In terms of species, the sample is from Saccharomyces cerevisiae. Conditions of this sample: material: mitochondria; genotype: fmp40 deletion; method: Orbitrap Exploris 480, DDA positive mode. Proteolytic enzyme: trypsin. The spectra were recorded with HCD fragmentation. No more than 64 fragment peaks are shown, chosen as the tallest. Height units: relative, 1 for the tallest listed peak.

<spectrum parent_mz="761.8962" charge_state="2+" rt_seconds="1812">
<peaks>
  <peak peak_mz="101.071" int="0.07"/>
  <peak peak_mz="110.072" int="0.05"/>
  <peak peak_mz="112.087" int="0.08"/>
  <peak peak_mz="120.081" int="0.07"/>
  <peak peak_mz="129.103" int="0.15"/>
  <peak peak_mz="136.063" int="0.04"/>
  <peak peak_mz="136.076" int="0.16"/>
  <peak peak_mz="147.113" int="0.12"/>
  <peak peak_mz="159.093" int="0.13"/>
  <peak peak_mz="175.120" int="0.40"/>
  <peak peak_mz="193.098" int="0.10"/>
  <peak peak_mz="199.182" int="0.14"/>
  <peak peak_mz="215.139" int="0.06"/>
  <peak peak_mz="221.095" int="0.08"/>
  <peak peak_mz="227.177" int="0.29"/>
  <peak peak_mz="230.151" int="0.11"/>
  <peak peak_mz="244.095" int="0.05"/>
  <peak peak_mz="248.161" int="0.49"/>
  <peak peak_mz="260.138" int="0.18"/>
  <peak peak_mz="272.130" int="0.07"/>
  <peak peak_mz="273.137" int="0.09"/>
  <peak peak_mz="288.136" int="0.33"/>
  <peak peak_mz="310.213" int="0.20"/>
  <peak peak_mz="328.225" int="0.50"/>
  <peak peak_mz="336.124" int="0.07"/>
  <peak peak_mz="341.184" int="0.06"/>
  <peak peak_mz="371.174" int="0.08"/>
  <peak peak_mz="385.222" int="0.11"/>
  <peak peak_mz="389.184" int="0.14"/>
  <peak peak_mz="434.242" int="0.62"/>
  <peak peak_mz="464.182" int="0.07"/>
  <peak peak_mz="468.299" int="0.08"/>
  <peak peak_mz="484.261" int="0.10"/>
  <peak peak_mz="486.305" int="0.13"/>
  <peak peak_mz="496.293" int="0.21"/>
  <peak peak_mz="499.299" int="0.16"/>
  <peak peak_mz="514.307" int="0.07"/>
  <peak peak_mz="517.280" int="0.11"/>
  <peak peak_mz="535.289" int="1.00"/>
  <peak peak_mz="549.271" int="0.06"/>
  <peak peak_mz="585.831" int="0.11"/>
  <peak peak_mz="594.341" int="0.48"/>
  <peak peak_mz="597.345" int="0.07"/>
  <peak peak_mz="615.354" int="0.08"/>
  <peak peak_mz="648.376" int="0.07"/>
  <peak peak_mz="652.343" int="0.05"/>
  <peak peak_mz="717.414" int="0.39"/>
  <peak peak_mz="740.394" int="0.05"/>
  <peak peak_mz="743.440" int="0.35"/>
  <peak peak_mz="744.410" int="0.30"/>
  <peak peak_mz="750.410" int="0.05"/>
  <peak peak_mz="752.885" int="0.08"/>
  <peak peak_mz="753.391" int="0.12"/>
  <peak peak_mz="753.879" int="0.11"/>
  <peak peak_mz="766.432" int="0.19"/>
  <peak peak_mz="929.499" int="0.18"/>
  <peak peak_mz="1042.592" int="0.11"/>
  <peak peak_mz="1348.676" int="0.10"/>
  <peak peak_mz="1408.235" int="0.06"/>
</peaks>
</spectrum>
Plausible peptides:
1. GYDQLYGARPLNR: 0.90
Mods: none | Molecular formula: C67H103N21O20 | Calculated mass: 1521.7688 Da | Precursor mass error: +5.9 ppm | Matched intensity: 27% | Bonds covered: 5 of 12 | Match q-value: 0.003 | Order taken from the database: G1-Y2, L5-R9, P10-N12
Marked peaks:
m/z 175.120: y1
m/z 499.299: y4
m/z 594.341: y10^2
m/z 221.095: b2
m/z 336.124: b3
m/z 464.182: b4
m/z 1348.676: b12
m/z 385.222: y3-17
m/z 766.432: y7-17
m/z 929.499: y8-17
m/z 1042.592: y9-17
m/z 585.831: y10-17^2
m/z 193.098: a2
m/z 752.885: precursor-18^2
m/z 753.391: precursor-17^2
m/z 101.071: Imm-Q
m/z 112.087: Imm-R-17
m/z 136.076: Imm-Y